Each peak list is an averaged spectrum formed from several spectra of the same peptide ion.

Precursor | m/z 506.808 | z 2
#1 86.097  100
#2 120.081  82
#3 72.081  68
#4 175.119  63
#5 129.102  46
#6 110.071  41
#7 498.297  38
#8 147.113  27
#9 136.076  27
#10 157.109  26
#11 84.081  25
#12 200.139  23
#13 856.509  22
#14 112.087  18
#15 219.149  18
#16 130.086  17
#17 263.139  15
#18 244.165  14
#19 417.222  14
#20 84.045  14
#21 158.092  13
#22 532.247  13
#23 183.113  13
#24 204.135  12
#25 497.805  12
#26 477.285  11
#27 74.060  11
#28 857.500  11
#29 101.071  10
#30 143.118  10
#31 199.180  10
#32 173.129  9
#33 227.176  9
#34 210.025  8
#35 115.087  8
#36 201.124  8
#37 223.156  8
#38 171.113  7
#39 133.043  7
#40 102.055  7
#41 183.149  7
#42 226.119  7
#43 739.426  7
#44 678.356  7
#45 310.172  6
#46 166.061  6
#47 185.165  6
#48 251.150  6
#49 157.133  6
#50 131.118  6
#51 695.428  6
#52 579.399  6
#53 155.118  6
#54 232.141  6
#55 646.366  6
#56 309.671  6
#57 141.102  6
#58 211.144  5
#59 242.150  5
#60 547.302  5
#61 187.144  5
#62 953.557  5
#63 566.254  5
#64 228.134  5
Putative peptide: RPLVLC(cam)VR (confidence 99%)
Modified residues: carbamidomethylation on C6
Chemical formula: C44H81N15O10S
Monoisotopic mass: 1011.6012 Da
Share of listed intensity explained: 39%
Protein: Flavin prenyltransferase UbiX (ubiX, P0AG03)
Position in protein: 116-123
Organism: Escherichia coli
Order taken from the database: P2-L3
Fragment annotation: 86.097 [imm(L/I)]; 72.081 [imm(V)]; 175.119 [y_1]; 498.297 [p-NH3++]; 157.109 [y_1-H2O]; 856.509 [y_7]; 112.087 [imm(R-NH3)]; 158.092 [y_1-NH3]; 497.805 [p-H2O++]; 857.500 [y_7 isotope]; 133.043 [imm(C(cam))]; 739.426 [b_6]; 579.399 [b_5]; 646.366 [y_5]; 547.302 [y_4]

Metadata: Taxon: Escherichia coli. Fragmentation: HCD.